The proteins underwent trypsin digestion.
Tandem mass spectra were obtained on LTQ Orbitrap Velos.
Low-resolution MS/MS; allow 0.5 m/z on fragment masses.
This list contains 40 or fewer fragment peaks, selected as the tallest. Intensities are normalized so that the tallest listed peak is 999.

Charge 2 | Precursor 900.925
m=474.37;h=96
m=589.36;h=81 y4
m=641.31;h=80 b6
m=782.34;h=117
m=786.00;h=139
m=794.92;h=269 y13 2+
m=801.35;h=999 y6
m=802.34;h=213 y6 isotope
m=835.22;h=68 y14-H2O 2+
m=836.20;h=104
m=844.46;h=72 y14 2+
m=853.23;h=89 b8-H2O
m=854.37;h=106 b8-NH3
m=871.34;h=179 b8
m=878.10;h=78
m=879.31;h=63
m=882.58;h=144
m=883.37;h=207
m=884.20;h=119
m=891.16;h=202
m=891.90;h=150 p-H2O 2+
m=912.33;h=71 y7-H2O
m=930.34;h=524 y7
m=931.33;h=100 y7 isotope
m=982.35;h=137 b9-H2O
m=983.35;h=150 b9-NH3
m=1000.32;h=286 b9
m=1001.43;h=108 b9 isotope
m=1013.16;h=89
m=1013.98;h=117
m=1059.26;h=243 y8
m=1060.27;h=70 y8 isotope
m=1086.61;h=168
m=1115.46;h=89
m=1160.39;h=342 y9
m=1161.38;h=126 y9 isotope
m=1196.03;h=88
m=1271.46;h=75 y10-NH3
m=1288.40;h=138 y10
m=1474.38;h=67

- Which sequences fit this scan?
  IVNGEQTEEPDDWLR, confident

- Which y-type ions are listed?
  y4, y6, y7, y8, y9, y10, y13 and y14.

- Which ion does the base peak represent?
  The peak at m/z 801.35 is assigned to y6, which represents the last 6 residues (PDDWLR), charge 1+.

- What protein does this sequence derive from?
  Alpha-1,4 glucan phosphorylase (BEMITA_LOCUS5822, A0A7S5LJY3), residues 171 to 185.